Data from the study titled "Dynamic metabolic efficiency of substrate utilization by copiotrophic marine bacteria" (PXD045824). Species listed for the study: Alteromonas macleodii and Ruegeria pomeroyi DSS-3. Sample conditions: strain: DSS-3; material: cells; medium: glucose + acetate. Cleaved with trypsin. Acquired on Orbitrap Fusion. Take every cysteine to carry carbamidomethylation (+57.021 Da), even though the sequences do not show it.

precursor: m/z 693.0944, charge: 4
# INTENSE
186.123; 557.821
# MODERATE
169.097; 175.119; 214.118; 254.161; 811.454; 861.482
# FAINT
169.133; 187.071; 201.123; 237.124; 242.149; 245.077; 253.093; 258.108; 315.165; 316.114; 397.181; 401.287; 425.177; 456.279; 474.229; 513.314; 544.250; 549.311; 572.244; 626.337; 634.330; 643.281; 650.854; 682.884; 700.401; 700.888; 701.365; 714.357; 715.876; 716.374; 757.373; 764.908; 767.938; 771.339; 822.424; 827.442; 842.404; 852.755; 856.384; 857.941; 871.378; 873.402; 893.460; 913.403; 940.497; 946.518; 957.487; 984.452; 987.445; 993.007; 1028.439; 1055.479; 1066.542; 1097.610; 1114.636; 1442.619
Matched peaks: 175.119 (y1 +R), 401.287 (y3 +LL), 861.482 (y7), 1114.636 (y9 +PR), 557.821 (y9^2), 650.854 (y11^2 +AD), 764.908 (y13^2 +EV), 822.424 (y14^2 +D), 857.941 (y15^2 +A), 893.460 (y16^2 +A), 957.487 (y18^2 +GA), 993.007 (y19^2 +A), 1066.542 (y20^2 +F), 852.755 (y24^3), 214.118 (b2 +NV), 315.165 (b3 +T), 984.452 (b10), 1097.610 (y9-NH3), 549.311 (y9-NH3^2), 186.123 (a2), 187.071 (internal AD), 201.123 (internal VT), 245.077 (internal DE), 253.093 (internal DH), 254.161 (internal PR), 258.108 (internal AAD), 316.114 (internal ADE), 425.177 (internal TADH), 714.357 (internal PRPYAE)
Best hit: NVTADHFAGAAADEVADPRPYAELLR
Confidence in the match: 99%
PTMs: none
Molecular formula: C121H185N35O40
Precursor error: -1.2 ppm
Cleavages seen: 14 of 25
From protein: Sulfite reductase, putative (SPO2634, Q5LQ62)
Residues: 125-150
Observed mass: 2768.348 Da